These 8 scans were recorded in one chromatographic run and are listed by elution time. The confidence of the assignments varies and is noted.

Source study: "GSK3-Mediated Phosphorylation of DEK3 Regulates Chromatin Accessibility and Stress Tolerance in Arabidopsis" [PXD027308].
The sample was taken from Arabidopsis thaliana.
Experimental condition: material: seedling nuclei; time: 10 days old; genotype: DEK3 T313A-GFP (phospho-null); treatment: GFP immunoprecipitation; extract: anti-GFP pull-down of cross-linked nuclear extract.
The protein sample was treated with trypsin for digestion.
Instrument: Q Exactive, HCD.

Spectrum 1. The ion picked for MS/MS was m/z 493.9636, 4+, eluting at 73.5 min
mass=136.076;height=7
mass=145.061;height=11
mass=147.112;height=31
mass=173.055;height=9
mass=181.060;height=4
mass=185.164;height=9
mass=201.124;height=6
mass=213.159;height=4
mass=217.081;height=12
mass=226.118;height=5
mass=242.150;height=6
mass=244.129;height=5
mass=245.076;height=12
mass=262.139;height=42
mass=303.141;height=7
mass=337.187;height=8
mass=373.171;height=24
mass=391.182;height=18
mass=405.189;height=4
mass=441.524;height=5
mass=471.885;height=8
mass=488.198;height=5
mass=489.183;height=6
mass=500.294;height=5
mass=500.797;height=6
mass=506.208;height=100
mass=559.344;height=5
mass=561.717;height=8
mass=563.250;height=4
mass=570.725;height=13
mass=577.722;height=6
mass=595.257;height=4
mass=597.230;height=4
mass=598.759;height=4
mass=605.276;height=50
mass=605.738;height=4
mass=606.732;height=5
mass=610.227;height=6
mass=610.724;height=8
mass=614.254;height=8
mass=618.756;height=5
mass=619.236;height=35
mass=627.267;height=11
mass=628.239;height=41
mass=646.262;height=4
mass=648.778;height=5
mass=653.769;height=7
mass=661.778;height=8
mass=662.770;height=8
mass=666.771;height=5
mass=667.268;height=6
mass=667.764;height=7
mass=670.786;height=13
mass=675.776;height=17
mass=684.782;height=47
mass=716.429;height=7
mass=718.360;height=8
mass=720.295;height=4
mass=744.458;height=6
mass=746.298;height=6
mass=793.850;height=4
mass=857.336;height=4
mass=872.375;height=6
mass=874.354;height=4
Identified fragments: 145.061 = a2 | 147.112 = y1 | 173.055 = b2 | 185.164 = internal LV-CO | 213.159 = internal LV | 217.081 = internal DE-CO | 244.129 = y2-H2O | 245.076 = internal DE | 262.139 = y2 | 303.141 = y5 2+ | 373.171 = y3-H2O | 391.182 = y3 | 471.885 = y12 3+ | 488.198 = y4-H2O | 489.183 = y4-NH3 | 506.208 = y4 | 577.722 = b11 2+ | 605.276 = y5 | 619.236 = b12-H2O 2+ | 628.239 = b12 2+ | 675.776 = b13-H2O 2+ | 684.782 = b13 2+ | 718.360 = y6
First choice: DGNTGDIKEEGTLVDEDK with a calcium ion in place of two protons (+37.947 Da) (unlocalised)
Match probability: 0.90
Measured neutral mass: 1971.825 Da

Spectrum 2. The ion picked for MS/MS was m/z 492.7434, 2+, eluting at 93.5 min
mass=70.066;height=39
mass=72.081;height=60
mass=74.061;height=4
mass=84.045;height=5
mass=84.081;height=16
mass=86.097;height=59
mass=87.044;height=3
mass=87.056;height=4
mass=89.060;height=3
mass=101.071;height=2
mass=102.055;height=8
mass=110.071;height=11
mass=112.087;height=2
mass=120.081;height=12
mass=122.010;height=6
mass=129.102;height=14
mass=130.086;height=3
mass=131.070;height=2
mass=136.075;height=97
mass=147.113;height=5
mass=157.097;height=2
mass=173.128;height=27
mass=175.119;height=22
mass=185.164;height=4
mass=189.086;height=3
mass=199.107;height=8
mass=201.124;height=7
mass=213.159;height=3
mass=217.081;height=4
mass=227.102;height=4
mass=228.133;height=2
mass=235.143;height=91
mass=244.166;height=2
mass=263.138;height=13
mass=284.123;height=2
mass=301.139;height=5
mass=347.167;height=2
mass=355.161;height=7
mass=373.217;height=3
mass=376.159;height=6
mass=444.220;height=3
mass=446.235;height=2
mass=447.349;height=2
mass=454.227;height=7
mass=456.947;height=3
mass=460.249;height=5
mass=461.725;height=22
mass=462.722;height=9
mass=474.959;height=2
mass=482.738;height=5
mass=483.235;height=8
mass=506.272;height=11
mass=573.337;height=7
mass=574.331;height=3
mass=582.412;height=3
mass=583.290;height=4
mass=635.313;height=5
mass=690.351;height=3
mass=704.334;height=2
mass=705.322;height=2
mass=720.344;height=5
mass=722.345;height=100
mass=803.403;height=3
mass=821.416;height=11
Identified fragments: 72.081 = immonium V | 84.045 = immonium E-H2O | 86.097 = immonium L/I | 102.055 = immonium E | 112.087 = immonium R-NH3 | 136.075 = immonium Y | 175.119 = y1 | 189.086 = internal SE-CO | 217.081 = internal SE | 235.143 = a2 | 263.138 = b2 | 376.159 = y2-NH3 | 506.272 = y3 | 635.313 = y4 | 704.334 = y5-H2O | 705.322 = y5-NH3 | 722.345 = y5 | 803.403 = y6-H2O | 821.416 = y6
First choice: YVSELW[Dioxidation]R
Match probability: 0.90
Calculated mass: 983.4712 Da
Precursor error: +1.0 ppm
Measured neutral mass: 983.472 Da
Order taken from the database: L5-W6

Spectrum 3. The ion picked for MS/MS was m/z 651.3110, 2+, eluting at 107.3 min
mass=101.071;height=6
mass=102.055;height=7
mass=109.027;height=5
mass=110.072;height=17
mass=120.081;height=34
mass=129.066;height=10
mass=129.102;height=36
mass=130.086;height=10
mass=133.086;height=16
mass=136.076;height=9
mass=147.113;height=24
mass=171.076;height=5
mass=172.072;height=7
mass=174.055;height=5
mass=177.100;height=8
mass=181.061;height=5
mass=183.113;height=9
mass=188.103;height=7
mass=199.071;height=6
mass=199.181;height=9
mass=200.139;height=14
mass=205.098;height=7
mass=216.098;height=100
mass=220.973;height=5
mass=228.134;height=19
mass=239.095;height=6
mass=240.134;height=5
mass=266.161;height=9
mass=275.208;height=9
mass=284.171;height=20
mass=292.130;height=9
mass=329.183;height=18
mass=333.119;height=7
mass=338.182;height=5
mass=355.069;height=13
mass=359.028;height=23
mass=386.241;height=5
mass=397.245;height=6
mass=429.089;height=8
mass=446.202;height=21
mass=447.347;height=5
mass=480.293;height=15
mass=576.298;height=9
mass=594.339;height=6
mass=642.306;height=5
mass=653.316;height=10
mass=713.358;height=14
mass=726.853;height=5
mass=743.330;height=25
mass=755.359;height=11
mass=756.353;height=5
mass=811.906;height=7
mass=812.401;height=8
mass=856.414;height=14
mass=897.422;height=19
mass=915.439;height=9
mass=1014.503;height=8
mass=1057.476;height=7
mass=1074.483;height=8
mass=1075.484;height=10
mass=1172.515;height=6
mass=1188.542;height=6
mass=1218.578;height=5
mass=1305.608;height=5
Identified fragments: 110.072 = immonium H | 129.102 = y1-H2O | 130.086 = y1-NH3 | 147.113 = y1 | 200.139 = a2 | 228.134 = b2 | 266.161 = y2-H2O | 284.171 = y2 | 446.202 = b3 | 480.293 = y4 | 594.339 = y5 | 642.306 = parent-H2O 2+ | 743.330 = y6 | 856.414 = y7 | 1074.483 = y8 | 1075.484 = y8 isotope | 1188.542 = y9
First choice: INW[+31.9898]IC[+45.9877]NPVHK
Match probability: 0.40
Close rivals: something unlisted [0.60]
Measured neutral mass: 1300.607 Da

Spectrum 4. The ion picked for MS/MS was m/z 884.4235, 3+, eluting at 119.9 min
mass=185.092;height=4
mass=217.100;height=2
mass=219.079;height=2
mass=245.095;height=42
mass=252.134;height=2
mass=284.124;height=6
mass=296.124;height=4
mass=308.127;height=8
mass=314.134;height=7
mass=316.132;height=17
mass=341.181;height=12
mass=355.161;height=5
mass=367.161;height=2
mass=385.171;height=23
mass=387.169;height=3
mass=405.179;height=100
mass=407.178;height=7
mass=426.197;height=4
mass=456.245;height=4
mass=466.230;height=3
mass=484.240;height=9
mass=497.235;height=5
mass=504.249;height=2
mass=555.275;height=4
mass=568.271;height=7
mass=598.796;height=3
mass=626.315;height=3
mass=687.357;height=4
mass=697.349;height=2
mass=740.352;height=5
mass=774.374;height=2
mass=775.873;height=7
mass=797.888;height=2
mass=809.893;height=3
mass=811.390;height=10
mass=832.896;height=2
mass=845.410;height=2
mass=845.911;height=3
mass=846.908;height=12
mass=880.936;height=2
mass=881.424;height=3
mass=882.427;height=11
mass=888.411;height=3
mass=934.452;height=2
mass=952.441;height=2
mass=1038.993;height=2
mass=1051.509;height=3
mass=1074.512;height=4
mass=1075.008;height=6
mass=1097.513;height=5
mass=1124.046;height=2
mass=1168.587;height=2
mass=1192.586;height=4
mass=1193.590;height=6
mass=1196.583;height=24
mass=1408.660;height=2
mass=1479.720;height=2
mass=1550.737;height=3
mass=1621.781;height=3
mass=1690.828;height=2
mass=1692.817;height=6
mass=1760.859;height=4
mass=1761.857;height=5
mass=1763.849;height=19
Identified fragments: 185.092 = internal PS | 217.100 = internal PM[Oxidation]-CO | 219.079 = internal M[Oxidation]A | 245.095 = internal PM[Oxidation] | 284.124 = internal PDA | 296.124 = internal PSE-H2O | 308.127 = y3 | 314.134 = internal PSE | 316.132 = internal PM[Oxidation]A | 341.181 = y4-CH4SO | 355.161 = internal PDAA | 385.171 = internal APSE | 387.169 = y4-H2O | 405.179 = y4 | 426.197 = internal PDAAA | 484.240 = internal PSEAV | 497.235 = internal PDAAAA | 504.249 = y5 | 598.796 = b10 2+ | 687.357 = b6 | 740.352 = b13 2+ | 775.873 = b14 2+ | 811.390 = b15 2+ | 846.908 = b16 2+ | 882.427 = b17 2+ | 888.411 = y9 | 934.452 = b8 | 1038.993 = b20 2+ | 1074.512 = b21 2+ | 1075.008 = b21 2+ isotope | 1097.513 = b9 | 1124.046 = b22 2+ | 1168.587 = a10 | 1196.583 = b10 | 1408.660 = b12 | 1550.737 = b14 | 1621.781 = b15 | 1692.817 = b16 | 1763.849 = b17
First choice: AVEIHHGW[Trp->Kynurenin]YVPDAAAAAPSEAVPM[Oxidation]AA
Match probability: 0.85
Close rivals: something unlisted [0.15]
Calculated mass: 2650.2486 Da
Precursor error: +0.0 ppm
Measured neutral mass: 2650.249 Da
Order taken from the database: A1-H6, G7-W8, P11-D12, P18-E20, M24-A26

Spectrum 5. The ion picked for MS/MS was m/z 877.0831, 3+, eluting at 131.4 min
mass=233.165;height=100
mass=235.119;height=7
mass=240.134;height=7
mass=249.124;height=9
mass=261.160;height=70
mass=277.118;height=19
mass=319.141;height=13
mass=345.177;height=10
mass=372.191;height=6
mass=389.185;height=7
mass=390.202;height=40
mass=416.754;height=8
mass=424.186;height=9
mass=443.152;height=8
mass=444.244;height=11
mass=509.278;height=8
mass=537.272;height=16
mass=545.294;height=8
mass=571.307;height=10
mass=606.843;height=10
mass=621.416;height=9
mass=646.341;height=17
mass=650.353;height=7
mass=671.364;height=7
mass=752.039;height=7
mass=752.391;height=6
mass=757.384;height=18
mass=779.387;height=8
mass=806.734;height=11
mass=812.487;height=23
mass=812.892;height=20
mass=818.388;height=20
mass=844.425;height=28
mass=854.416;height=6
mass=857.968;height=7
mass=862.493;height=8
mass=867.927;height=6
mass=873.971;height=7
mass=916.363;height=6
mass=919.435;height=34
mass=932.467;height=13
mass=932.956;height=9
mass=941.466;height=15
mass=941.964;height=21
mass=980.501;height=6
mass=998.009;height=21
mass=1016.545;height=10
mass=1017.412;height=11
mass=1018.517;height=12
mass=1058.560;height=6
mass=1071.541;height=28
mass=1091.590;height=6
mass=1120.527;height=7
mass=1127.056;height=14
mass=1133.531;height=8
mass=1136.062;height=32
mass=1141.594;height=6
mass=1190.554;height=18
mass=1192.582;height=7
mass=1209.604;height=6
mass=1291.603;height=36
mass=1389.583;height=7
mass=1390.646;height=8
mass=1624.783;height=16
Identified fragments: 233.165 = a2 | 235.119 = internal PH | 249.124 = internal FE-CO | 261.160 = b2 | 277.118 = internal FE | 345.177 = y3-H3PO4 | 372.191 = b3-H2O | 390.202 = b3 | 424.186 = internal FEF | 443.152 = y3 | 444.244 = y4-H3PO4 | 509.278 = a4 | 537.272 = b4 | 545.294 = y5-H3PO4 | 571.307 = b9 2+ | 646.341 = y6-H3PO4 | 650.353 = b5 | 671.364 = b11 2+ | 757.384 = b13 2+ | 779.387 = b6 | 812.892 = y16-H3PO4 2+ | 818.388 = y8-H3PO4 | 844.425 = parent-H3PO4 3+ | 916.363 = y8 | 919.435 = y9-H3PO4 | 941.466 = y18-H3PO4 2+ | 941.964 = y18-H3PO4 2+ isotope | 998.009 = y19-H3PO4 2+ | 1017.412 = y9 | 1018.517 = y10-H3PO4 | 1071.541 = y20-H3PO4 2+ | 1120.527 = y20 2+ | 1133.531 = y11-H3PO4 | 1136.062 = y21-H3PO4 2+ | 1141.594 = b9 | 1190.554 = y12-H3PO4 | 1209.604 = y22-H3PO4 2+ | 1291.603 = y13-H3PO4 | 1389.583 = y13 | 1624.783 = y16-H3PO4
First choice: LFEFLEKPHVTGDVTGDTTVS[Phospho]EK
Match probability: 0.90
Calculated mass: 2628.2360 Da
Precursor error: -3.3 ppm
Measured neutral mass: 2628.227 Da
Order taken from the database: L1-F2, K7-H9, G12-D13, G16-V20, S21-K23

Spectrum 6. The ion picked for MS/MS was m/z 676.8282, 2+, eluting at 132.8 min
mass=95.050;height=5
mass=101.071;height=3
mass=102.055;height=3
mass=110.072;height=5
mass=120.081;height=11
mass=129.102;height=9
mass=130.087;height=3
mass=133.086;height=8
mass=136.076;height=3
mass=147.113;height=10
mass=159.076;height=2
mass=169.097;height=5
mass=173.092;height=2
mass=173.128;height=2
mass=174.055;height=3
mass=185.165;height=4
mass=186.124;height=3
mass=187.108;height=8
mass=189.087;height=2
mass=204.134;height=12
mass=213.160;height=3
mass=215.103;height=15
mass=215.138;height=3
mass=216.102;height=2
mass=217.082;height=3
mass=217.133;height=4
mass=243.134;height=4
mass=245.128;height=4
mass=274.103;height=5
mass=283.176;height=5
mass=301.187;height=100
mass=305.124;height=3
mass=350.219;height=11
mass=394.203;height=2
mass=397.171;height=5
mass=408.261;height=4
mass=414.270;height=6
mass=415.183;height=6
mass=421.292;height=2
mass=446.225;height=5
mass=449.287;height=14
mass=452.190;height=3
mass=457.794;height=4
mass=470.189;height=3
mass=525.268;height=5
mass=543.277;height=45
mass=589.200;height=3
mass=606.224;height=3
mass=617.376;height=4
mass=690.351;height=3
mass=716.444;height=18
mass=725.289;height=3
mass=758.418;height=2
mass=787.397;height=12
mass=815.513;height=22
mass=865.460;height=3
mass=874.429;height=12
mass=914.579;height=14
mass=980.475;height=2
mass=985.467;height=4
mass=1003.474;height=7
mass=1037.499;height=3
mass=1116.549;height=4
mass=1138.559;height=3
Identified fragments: 120.081 = immonium F | 129.102 = y1-H2O | 130.087 = y1-NH3 | 147.113 = y1 | 186.124 = y2-H2O | 187.108 = a2 | 204.134 = y2 | 215.103 = b2 | 274.103 = internal DTG | 283.176 = y3-H2O | 301.187 = y3 | 414.270 = y4 | 452.190 = internal FNW[Trp->Kynurenin] | 470.189 = b5-H2O | 865.460 = y7 | 980.475 = y8 | 1037.499 = y9 | 1138.559 = y10
First choice: VDTGDFNW[Trp->Kynurenin]IPGK
Match probability: 0.85
Close rivals: something unlisted [0.15]
Calculated mass: 1351.6408 Da
Precursor error: +0.8 ppm
Measured neutral mass: 1351.642 Da
Order taken from the database: V1-D2, F6-W8

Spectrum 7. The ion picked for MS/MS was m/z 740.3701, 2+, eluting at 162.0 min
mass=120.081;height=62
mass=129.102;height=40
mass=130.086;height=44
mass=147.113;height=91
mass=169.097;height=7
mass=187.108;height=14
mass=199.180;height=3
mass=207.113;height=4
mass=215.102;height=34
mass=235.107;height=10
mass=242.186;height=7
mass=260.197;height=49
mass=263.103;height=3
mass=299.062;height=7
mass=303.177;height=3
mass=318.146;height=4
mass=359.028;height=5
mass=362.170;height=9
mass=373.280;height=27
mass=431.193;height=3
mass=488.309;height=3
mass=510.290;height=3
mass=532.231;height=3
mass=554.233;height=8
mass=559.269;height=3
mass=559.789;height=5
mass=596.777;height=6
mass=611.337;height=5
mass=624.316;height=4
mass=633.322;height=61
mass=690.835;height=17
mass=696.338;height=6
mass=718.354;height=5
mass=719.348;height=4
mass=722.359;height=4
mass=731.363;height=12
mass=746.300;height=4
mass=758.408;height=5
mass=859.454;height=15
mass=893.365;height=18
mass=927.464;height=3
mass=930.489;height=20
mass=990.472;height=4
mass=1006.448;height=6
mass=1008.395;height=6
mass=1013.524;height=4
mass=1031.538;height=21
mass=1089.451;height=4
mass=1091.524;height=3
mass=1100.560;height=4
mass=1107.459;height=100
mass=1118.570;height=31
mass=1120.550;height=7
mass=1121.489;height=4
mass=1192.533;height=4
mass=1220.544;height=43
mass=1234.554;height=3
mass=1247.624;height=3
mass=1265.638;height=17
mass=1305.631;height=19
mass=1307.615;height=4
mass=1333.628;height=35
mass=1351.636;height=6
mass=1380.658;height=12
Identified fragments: 120.081 = immonium F | 129.102 = y1-H2O | 130.086 = y1-NH3 | 147.113 = y1 | 187.108 = a2 | 207.113 = internal FS-CO | 215.102 = b2 | 235.107 = internal FS | 242.186 = y2-H2O | 260.197 = y2 | 263.103 = internal DF | 362.170 = b3 | 373.280 = y3 | 431.193 = b4-H2O | 510.290 = y4 | 559.789 = y10 2+ | 611.337 = y5 | 624.316 = y11-H2O 2+ | 633.322 = y11 2+ | 690.835 = y12 2+ | 731.363 = parent-H2O 2+ | 758.408 = y6 | 859.454 = y7 | 930.489 = y8 | 1013.524 = y9-H2O | 1031.538 = y9 | 1089.451 = b10-H2O | 1100.560 = y10-H2O | 1107.459 = b10 | 1118.570 = y10 | 1220.544 = b11 | 1247.624 = y11-H2O | 1265.638 = y11 | 1305.631 = a12 | 1333.628 = b12 | 1380.658 = y12
First choice: VDFSTATFTDILK, carrying a sodium ion in place of a proton (+21.982 Da) at an undetermined site
Match probability: 0.90
Measured neutral mass: 1478.726 Da

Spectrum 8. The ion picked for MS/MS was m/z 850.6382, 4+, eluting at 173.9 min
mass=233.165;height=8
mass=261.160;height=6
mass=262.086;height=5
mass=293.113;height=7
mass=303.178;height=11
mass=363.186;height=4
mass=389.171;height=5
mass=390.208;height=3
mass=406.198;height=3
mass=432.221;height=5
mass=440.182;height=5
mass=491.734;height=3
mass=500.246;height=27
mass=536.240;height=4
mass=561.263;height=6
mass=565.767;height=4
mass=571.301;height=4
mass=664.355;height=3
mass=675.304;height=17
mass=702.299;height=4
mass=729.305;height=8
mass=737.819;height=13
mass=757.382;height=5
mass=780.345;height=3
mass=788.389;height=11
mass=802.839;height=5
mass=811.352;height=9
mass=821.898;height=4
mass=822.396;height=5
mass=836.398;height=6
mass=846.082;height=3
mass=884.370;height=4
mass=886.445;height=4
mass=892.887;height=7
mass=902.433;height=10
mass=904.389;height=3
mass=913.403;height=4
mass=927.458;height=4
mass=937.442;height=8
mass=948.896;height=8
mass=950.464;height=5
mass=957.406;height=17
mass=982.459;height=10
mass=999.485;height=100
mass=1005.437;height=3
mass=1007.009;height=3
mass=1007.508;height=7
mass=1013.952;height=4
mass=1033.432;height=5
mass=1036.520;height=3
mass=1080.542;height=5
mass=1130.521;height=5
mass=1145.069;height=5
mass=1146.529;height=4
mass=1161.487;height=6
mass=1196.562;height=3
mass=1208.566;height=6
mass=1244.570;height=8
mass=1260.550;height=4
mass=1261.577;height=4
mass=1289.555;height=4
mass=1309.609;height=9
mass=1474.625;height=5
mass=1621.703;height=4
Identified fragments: none
First choice: unassigned
Measured neutral mass: 3398.524 Da